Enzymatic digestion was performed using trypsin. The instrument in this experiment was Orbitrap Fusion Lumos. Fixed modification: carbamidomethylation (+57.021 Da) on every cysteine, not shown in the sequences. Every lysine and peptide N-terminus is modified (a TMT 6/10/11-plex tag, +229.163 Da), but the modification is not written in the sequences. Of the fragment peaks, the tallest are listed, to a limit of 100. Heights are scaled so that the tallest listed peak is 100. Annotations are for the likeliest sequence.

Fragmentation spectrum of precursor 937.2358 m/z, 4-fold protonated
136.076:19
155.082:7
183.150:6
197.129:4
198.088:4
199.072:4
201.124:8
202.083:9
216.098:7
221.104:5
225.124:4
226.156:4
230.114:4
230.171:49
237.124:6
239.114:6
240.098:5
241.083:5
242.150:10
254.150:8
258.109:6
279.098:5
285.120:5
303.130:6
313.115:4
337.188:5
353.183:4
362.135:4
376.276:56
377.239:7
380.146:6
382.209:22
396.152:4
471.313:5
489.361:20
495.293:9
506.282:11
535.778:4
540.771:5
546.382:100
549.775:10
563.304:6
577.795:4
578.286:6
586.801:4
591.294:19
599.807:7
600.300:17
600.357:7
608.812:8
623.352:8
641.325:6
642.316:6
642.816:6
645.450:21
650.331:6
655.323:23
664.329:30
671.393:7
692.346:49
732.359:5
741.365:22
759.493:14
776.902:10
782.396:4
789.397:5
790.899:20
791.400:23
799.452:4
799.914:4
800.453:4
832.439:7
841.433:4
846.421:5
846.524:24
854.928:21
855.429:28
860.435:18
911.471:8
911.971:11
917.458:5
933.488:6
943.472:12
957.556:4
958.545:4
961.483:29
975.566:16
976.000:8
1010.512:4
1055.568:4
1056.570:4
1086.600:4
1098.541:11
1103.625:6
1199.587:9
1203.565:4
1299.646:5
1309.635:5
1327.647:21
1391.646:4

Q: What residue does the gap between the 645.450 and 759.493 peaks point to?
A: Between the peaks lies a gap of 114.043, matching asparagine (N), for which the residue mass is 114.043.

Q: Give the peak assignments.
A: 546.382 -> y3, 376.276 -> y1, 692.346 -> b4, 230.171 -> whole tag, 664.329 -> b10++, 961.483 -> b7, 855.429 -> b14++ M+1, 846.524 -> y6, 791.400 -> b13++ M+1, 655.323 -> b10-H2O++, 741.365 -> b12++, 382.209 -> internal QPGV, 645.450 -> y4, 854.928 -> b14++, 1327.647 -> b10, 790.899 -> b13++, 489.361 -> y2, 591.294 -> b9-H2O++, 136.076 -> Y immonium, 860.435 -> b6, 600.300 -> b9++, 975.566 -> y7, 759.493 -> y5, 943.472 -> b7-H2O, 506.282 -> b2, 1098.541 -> b8, 911.971 -> b15++ M+1, 242.150 -> internal QL, 549.775 -> b8++, 1199.587 -> b9, 202.083 -> internal SN, 495.293 -> internal PGVQL, 623.352 -> internal PGVQLQ, 254.150 -> internal PGV, 911.471 -> b15++, 377.239 -> b1, 832.439 -> a6, 216.098 -> internal QS, 155.082 -> internal PG, 563.304 -> b3, 1103.625 -> y8, 933.488 -> a7, 258.109 -> internal QE, 303.130 -> internal SNT, 380.146 -> internal TYD, 239.114 -> internal TH, 1309.635 -> b10-H2O, 540.771 -> b8-H2O++, 846.421 -> b14-NH3++, 1299.646 -> a10, 732.359 -> b12-H2O++, 279.098 -> internal YD, 789.397 -> b5, 240.098 -> internal QE-H2O, 285.120 -> internal SNT-H2O, 221.104 -> internal TH-H2O, 198.088 -> internal QS-H2O, 230.114 -> internal TQ, 1010.512 -> b17-NH3++, 957.556 -> y7-H2O, 958.545 -> y7-NH3, 1086.600 -> y8-NH3, 362.135 -> internal TYD-H2O

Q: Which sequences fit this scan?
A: FEGEPATHTQPGVQLQSNTYDLQESNVGLK (very strong, 99%)

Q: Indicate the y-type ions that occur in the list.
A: y1, y2, y3, y4, y5, y6, y7 and y8.

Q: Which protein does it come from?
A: Septin-6 (Septin6, Q9R1T4), residues 67 to 96.